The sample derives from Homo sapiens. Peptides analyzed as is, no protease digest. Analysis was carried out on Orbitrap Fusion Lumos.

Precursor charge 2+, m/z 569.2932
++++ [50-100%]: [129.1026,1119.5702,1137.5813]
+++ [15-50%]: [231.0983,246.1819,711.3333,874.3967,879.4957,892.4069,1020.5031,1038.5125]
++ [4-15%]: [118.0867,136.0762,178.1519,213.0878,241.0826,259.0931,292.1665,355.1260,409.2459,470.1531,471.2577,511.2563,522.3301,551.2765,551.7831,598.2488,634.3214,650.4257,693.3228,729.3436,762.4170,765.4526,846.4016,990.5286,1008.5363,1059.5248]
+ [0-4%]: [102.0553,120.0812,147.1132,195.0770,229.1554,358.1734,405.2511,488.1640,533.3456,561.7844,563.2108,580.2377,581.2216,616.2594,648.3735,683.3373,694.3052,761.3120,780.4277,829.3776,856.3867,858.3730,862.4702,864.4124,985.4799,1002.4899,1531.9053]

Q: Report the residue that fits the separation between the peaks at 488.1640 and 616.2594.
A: They sit 128.0954 apart, and that matches lysine (K) (residue mass 128.0950).

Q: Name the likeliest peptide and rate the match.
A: EENDKLYKV [0.99]

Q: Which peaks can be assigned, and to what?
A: 1137.5813 parent | 879.4957 y7 | 874.3967 b7-18 | 1020.5031 b8 | 246.1819 y2 | 711.3333 b6-18 | 892.4069 b7 | 231.0983 a2 | 729.3436 b6 | 1008.5363 y8 | 292.1665 int(YK) | 259.0931 b2 | 241.0826 b2-18 | 409.2459 y3 | 650.4257 y5 | 765.4526 y6 | 522.3301 y4 | 598.2488 b5-18 | 470.1531 b4-18 | 990.5286 y8-18 | 355.1260 b3-18 | 118.0867 y1 | 136.0762 imm. Y | 471.2577 int(NDKL) | 1002.4899 b8-18 | 229.1554 y2-17 | 102.0553 a1 | 616.2594 b5 | 358.1734 int(NDK) | 533.3456 int(KLYK) | 864.4124 a7 | 488.1640 b4 | 405.2511 int(KLY) | 862.4702 y7-17

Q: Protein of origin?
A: Nesprin-2 (SYNE2, Q8WXH0), residues 3128 to 3136.

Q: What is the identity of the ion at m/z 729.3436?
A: The signal at m/z 729.3436 is annotated b6: the first 6 residues (EENDKL), charge 1+.

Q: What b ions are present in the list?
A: b2, b4, b5, b6, b7 and b8.